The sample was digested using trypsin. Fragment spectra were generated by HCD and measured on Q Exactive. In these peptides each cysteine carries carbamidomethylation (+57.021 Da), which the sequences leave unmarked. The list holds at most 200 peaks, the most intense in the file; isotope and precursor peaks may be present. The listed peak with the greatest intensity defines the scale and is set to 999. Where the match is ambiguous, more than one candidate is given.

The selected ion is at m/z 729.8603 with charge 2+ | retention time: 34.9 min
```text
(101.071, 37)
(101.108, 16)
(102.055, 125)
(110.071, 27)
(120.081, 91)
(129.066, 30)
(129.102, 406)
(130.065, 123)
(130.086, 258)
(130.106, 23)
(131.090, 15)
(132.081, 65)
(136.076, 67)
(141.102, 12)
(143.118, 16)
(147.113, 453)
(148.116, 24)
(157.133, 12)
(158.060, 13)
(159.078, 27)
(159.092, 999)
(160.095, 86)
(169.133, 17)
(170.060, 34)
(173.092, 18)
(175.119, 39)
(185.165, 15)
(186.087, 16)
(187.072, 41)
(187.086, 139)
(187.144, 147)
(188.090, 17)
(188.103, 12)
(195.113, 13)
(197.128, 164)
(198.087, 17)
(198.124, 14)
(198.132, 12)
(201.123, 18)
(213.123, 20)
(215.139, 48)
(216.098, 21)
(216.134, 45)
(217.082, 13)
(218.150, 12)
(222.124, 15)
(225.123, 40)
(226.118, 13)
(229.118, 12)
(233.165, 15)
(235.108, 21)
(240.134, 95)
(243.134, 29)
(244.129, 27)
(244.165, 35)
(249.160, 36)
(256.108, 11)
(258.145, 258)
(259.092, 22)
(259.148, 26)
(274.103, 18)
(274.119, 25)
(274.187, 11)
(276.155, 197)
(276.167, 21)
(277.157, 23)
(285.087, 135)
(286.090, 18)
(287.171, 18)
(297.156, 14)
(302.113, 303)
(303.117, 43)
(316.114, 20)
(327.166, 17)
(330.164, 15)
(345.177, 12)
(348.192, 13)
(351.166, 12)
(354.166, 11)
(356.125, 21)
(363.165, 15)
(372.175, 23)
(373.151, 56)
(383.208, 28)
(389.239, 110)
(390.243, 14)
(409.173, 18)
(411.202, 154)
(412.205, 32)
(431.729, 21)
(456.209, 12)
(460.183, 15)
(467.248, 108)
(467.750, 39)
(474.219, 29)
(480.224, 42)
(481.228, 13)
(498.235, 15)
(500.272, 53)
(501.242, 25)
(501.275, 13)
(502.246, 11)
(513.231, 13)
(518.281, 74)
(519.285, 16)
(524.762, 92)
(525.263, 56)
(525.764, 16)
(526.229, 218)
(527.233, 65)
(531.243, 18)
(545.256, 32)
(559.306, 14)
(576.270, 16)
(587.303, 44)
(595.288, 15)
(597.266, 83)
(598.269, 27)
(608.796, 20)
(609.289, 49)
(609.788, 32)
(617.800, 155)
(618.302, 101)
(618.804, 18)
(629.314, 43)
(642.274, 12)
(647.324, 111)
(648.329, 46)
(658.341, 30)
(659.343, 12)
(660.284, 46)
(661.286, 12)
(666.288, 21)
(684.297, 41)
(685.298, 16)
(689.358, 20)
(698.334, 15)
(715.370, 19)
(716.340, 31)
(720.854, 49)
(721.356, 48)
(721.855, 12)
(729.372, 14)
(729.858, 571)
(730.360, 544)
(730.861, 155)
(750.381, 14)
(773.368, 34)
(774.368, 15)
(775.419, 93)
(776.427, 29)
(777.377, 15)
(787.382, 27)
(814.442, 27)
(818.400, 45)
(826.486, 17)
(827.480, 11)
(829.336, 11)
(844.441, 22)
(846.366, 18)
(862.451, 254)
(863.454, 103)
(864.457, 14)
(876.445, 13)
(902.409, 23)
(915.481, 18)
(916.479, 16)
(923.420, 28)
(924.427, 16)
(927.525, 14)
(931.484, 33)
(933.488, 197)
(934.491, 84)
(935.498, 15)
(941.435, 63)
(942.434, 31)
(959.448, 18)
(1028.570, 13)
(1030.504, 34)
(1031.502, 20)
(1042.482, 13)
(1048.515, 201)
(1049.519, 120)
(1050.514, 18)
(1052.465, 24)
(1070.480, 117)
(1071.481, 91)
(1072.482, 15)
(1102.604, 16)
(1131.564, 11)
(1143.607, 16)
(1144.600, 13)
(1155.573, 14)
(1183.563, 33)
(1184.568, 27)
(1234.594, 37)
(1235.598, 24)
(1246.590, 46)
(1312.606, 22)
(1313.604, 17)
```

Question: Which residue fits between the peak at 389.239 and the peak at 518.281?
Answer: The observed gap, 129.042, agrees with the residue mass of glutamate (E), 129.043.

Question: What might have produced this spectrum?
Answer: {"(pyro)-QIWDASKEEIEK": "99%"}

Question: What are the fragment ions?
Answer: 159.092 = W immonium, 729.858 = precursor²⁺, 730.360 = precursor²⁺+i, 147.113 = y1, 129.102 = y1-H2O, 302.113 = int(WD), 258.145 = y2-H2O, 130.086 = y1-NH3, 862.451 = y7, 526.229 = b4, 1048.515 = y9, 276.155 = y2, 933.488 = y8, 197.128 = a2, 730.861 = precursor²⁺+2i, 617.800 = y10²⁺, 411.202 = b3, 102.055 = E immonium, 1049.519 = y9+i, 1070.480 = b9, 647.324 = y5, 389.239 = y3, 467.248 = y8²⁺, 863.454 = y7+i, 618.302 = y10²⁺+i, 775.419 = y6, 524.762 = y9²⁺, 1071.481 = b9+i, 160.095 = W immonium+i, 934.491 = y8+i, 597.266 = b5, 518.281 = y4, 527.233 = b4+i, 941.435 = b8, 525.263 = y9²⁺+i, 373.151 = int(WDA), 500.272 = y4-H2O, 609.289 = y10-NH3²⁺, 720.854 = precursor-H2O²⁺, 721.356 = precursor-H2O²⁺+i, 215.139 = int(EI-CO), 648.329 = y5+i, 216.134 = int(SK), 303.117 = int(WD)+i, 629.314 = y5-H2O, 187.072 = int(DA), 684.297 = b6, 225.123 = b2, 467.750 = y8²⁺+i, 101.071 = Q immonium, 1234.594 = y10, 1030.504 = y9-H2O, 1183.563 = b10, 412.205 = b3+i, 609.788 = y10-NH3²⁺+i, 942.434 = b8+i, 776.427 = y6+i, 243.134 = int(EI), 474.219 = int(SKEE), 383.208 = a3, 923.420 = b8-H2O, 159.078 = int(AS), 598.269 = b5+i, 1184.568 = b10+i, 259.148 = y2-H2O+i, 274.119 = int(WD-CO), 1235.598 = y10+i, 1052.465 = b9-H2O, 148.116 = y1+i, 372.175 = int(EEI), 277.157 = y2+i, 130.106 = y1-H2O+i, 844.441 = y7-H2O, 1312.606 = b11, 259.092 = int(EE), 431.729 = y7²⁺, 666.288 = b6-H2O, 1031.502 = y9-H2O+i, 608.796 = y10-H2O²⁺, 287.171 = int(ASK), 1050.514 = y9+2i, 618.804 = y10²⁺+2i, 274.103 = int(DAS), 915.481 = y8-H2O, 327.166 = int(SKE-H2O), 1313.604 = b11+i, 519.285 = y4+i, 916.479 = y8-H2O+i, 924.427 = b8-H2O+i, 525.764 = y9²⁺+2i, 101.108 = K immonium, 685.298 = b6+i, 1072.482 = b9+2i, 131.090 = y1-NH3+i, 460.183 = int(WDAS), 935.498 = y8+2i, 498.235 = a4, 390.243 = y3+i, 864.457 = y7+2i, 1155.573 = a10, 198.124 = int(SK-H2O), 501.275 = y4-H2O+i, 1042.482 = a9, 198.132 = a2+i, 721.855 = precursor-H2O²⁺+2i, 345.177 = int(SKE), 354.166 = int(EEI-H2O)
Likely co-fragmented peptide: NTVDTLVTIPNDR (2+, m/z 729.39): 175.119 = y1, 216.098 = b2, 501.242 = y4, 531.243 = b5, 715.370 = y6, 814.442 = y7, 927.525 = y8, 1028.570 = y9, 1143.607 = y10